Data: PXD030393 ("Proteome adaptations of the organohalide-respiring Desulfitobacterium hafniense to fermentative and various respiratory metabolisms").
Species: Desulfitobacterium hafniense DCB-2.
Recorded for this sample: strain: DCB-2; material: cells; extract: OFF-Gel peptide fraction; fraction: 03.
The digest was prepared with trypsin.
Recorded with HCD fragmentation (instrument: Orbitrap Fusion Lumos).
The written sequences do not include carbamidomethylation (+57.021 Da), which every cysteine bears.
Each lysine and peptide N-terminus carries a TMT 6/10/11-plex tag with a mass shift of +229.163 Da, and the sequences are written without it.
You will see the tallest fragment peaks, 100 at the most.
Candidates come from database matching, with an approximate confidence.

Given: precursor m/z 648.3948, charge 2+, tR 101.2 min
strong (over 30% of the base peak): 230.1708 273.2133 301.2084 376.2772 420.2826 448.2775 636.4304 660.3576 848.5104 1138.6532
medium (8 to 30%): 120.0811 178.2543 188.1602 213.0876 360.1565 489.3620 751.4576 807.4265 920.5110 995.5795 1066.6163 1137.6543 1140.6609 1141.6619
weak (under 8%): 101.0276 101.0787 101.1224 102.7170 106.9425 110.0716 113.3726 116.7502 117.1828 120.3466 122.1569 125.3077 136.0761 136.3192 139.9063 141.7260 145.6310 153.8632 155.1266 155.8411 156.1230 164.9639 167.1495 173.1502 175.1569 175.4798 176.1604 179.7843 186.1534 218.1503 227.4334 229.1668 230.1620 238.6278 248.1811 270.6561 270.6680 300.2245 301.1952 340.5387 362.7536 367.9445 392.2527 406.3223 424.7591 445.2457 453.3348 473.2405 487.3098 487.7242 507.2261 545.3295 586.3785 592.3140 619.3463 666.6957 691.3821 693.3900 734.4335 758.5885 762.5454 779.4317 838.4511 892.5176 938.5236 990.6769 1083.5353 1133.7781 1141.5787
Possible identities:
1) AFPDFIK (confidence 0.99)
Mass error: +4.6 ppm | Explained intensity: 72% | Bond coverage: 6 of 6 | Taxon: Desulfitobacterium hafniense | Neutral mass: 1294.775 Da | Order not shown by the fragments: none
Identified fragments: 120.08 (immonium F), 213.09 (internal PD), 230.17 (cleaved tag), 273.21 (a1), 301.21 (b1), 360.16 (internal FPD), 376.28 (y1), 420.28 (a2), 424.76 (y5^2), 448.28 (b2), 473.24 (internal PDFI), 489.36 (y2), 507.23 (internal FPDF), 545.33 (b3), 636.43 (y3), 660.36 (b4), 734.43 (y4-NH3), 751.46 (y4), 779.43 (a5), 807.43 (b5), 848.51 (y5), 892.52 (a6), 920.51 (b6), 995.58 (y6)